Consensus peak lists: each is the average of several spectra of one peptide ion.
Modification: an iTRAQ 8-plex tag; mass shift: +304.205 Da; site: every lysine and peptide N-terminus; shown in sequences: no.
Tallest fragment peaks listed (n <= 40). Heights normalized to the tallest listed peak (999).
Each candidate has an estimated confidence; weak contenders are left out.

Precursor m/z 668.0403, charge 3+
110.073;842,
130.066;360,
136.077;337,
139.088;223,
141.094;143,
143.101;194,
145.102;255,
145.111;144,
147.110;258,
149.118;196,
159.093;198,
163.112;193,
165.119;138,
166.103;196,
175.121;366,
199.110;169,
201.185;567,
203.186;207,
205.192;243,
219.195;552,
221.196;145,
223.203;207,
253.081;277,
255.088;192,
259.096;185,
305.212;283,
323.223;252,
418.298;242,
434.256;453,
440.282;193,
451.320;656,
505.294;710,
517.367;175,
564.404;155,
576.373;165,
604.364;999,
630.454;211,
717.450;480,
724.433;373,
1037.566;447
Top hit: EAVIFTPTDWHLLR
ID confidence: very high
Other contenders: none
Formula: C87[13C]7H144N23[15N]O24
Monoisotopic mass: 2001.0991 Da
Share of listed intensity explained: 44%
Backbone bonds with an ion: 7 of 13
Source protein: Universal stress protein E (uspE, P0AAC0)
Residues the ladder does not order: F5-T6, P7-D9, W10-L13
Peaks accounted for:
110.073: imm(H)
159.093: imm(W)
175.121: y1+
199.110: int TP
305.212: whole tag
434.256: b1+
505.294: b2+
576.373: a3+
604.364: b3+
717.450: b4+
724.433: y5+
1037.566: y8+

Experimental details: Material from Escherichia coli was analysed. The peptide ions were fragmented by HCD.